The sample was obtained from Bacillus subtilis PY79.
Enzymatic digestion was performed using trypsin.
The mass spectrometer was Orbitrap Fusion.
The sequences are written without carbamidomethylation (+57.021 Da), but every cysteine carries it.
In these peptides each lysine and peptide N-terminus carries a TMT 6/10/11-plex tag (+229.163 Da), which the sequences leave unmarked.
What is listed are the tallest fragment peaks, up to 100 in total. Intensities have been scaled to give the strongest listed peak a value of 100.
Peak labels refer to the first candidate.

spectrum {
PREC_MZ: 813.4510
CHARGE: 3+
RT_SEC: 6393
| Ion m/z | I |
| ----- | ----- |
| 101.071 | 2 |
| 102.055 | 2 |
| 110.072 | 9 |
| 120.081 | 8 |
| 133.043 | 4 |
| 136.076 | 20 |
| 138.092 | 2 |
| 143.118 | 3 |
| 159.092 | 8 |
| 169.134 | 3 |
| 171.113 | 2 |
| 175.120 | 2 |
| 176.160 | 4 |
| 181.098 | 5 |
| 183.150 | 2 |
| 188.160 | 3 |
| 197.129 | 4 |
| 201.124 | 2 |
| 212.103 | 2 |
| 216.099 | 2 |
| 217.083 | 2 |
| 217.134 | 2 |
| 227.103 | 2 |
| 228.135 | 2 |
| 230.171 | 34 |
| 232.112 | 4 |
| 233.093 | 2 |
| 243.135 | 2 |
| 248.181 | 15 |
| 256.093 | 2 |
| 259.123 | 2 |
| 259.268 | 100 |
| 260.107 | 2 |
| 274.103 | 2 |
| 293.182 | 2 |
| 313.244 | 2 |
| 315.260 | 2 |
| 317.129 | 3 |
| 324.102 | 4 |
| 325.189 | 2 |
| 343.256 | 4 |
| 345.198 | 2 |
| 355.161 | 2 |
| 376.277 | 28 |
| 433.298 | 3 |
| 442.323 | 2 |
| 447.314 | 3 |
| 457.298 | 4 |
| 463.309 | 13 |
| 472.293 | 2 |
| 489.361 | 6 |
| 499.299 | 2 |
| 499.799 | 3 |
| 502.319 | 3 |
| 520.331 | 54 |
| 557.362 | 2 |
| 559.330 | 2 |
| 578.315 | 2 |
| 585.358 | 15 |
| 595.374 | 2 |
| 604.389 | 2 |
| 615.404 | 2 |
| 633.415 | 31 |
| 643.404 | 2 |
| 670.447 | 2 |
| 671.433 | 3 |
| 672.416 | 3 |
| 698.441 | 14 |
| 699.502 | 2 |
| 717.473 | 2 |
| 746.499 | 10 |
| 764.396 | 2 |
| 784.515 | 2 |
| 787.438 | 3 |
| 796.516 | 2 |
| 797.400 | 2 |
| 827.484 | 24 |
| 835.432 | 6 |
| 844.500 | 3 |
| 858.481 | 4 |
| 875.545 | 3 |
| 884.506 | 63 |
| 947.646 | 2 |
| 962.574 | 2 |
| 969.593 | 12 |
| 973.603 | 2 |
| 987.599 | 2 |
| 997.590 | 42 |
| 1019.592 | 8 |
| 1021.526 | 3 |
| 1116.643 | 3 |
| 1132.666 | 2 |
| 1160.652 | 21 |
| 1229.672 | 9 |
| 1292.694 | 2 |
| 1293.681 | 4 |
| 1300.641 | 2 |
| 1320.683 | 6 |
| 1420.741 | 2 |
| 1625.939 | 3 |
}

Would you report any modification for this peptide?
No reportable modification.

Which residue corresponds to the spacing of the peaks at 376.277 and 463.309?
Gap: 87.032 | Match: serine (S) | Residue mass: 87.032

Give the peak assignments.
376.277 = y1 +K, 463.309 = y2 +S, 520.331 = y3 +G, 633.415 = y4 +L, 746.499 = y5 +I, 875.545 = y6 +E, 962.574 = y7 +S, 1019.592 = y8 +G, 343.256 = b1 +L, 457.298 = b2 +N, 585.358 = b3 +Q, 698.441 = b4 +I, 827.484 = b5 +E, 884.506 = b6 +G, 997.590 = b7 +I, 1160.652 = b8 +Y, 1320.683 = b9 +C, 502.319 = y3-H2O, 615.404 = y4-H2O, 315.260 = a1, 557.362 = a3, 670.447 = a4, 969.593 = a7, 1132.666 = a8, 1292.694 = a9, 143.118 = internal GI-CO, 171.113 = internal GI, 217.083 = internal SE, 232.112 = internal CV-CO, 243.135 = internal IE, 256.093 = internal GSE-H2O, 260.107 = internal CV, 274.103 = internal GSE, 317.129 = internal CVG, 324.102 = internal YC, 101.071 = imm(Q), 102.055 = imm(E), 133.043 = imm(C(cam)), 136.076 = imm(Y), 230.171 = intact tag

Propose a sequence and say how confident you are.
LNQIEGIYCVGSEILGSK (very high, 99%)

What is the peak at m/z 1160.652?
The signal at m/z 1160.652 corresponds to b8, namely the first 8 residues (LNQIEGIY), charge 1+.

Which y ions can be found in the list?
y1, y2, y3, y4, y5, y6, y7 and y8.

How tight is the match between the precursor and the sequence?
We calculate m/z 813.4504, so the error is +0.8 ppm.